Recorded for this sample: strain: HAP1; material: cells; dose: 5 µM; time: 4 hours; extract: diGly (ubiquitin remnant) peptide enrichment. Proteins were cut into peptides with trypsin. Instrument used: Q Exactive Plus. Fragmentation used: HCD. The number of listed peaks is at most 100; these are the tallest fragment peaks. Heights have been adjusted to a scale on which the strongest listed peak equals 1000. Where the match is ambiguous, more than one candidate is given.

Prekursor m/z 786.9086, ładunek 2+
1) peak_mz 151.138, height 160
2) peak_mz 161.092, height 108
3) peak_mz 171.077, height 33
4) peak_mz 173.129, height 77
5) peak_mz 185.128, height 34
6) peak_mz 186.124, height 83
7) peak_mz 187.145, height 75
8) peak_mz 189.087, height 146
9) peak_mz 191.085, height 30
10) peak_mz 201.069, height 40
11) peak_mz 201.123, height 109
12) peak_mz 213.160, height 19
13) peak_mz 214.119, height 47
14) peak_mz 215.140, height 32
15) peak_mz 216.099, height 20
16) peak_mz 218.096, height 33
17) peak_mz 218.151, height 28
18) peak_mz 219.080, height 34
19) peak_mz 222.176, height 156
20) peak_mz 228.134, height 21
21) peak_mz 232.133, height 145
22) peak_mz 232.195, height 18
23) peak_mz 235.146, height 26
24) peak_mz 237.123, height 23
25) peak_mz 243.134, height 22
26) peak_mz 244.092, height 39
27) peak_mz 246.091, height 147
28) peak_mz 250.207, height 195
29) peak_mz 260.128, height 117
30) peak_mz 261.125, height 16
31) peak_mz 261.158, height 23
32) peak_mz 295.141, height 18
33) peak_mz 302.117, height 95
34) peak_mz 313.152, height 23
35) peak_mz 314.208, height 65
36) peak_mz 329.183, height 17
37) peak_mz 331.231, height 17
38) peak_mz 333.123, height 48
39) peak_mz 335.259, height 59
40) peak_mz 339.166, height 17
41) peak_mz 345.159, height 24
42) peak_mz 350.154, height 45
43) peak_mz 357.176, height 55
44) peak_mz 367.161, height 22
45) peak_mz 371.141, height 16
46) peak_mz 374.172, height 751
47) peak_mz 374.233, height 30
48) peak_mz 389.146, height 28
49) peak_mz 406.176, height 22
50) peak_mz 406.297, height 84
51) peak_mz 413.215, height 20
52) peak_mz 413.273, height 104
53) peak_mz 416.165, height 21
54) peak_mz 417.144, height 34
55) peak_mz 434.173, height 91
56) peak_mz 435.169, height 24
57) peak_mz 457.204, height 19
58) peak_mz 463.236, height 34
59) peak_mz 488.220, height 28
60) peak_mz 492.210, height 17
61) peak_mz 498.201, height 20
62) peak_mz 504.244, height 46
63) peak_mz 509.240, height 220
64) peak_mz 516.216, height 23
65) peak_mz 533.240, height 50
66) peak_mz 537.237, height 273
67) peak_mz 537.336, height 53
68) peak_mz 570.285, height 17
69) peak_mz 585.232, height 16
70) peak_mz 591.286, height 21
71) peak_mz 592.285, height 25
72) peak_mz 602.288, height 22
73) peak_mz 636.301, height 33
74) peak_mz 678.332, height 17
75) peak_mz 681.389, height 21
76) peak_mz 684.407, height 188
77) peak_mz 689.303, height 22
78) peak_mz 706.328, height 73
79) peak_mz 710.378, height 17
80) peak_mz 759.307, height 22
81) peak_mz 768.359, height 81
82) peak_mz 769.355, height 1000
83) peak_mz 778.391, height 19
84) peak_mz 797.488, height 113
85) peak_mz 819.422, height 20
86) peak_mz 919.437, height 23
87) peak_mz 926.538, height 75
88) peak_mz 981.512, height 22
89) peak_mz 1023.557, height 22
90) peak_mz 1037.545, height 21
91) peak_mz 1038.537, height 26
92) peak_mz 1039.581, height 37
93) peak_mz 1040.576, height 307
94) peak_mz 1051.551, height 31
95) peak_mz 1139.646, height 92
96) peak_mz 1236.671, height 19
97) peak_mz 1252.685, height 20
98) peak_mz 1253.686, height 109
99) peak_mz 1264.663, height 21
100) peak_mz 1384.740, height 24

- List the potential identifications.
  TSMNVNEIFMAIAK[Label:2H(4)]
Confidence: 0.99

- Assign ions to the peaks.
  151.138: y_1; 222.176: y_2; 335.259: y_3; 406.297: y_4; 537.336: y_5; 684.407: y_6; 797.488: y_7; 926.538: y_8; 1040.576: y_9; 1139.646: y_10; 1253.686: y_11; 1384.740: y_12; 189.087: b_2; 434.173: b_4; 533.240: b_5; 1023.557: y_9-NH3; 1236.671: y_11-NH3; 171.077: b_2-H2O; 302.117: b_3-H2O; 416.165: b_4-H2O; 417.144: b_4-NH3; 516.216: b_5-NH3; 759.307: b_7-NH3; 161.092: a_2; 406.176: a_4; 778.391: parent-NH3 2+; 333.123: internal SMN; 339.166: internal NEI-H2O; 345.159: internal MNV; 350.154: internal FMA; 357.176: internal NEI; 457.204: internal NVNE; 463.236: internal IFMA; 504.244: internal NEIF

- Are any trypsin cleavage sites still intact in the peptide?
  No missed cleavages.

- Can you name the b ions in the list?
  b2, b4 and b5.

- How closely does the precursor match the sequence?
  Calculation gives m/z 786.9067, hence an error of +2.4 ppm.

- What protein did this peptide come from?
  Ras-related protein Rab-5A (RAB5A, P20339), residues 166 to 179.